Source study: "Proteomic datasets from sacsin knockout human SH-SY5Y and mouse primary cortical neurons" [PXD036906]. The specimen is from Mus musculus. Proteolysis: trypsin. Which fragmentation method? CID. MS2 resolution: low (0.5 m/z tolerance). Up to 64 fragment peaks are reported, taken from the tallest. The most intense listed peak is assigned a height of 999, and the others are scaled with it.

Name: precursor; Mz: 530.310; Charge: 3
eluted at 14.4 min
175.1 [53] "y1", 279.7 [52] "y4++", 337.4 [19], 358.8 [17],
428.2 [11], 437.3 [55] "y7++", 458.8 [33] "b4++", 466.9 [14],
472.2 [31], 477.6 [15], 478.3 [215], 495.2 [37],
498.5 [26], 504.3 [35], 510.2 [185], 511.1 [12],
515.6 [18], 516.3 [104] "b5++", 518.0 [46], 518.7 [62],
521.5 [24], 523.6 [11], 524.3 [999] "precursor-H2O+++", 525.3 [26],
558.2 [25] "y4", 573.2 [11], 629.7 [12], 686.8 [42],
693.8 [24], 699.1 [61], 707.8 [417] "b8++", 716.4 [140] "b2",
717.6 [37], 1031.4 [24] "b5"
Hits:
1. (tmt)-K(tmt)EAEDNLRR	confident, 99%
Chemical formula: C61[13C]8H119N19[15N]2O21; Calculated monoisotopic mass: 1587.9098 Da; Matched intensity: 66%; Cleavages seen: 4 of 8; Observed mass: 1587.908 Da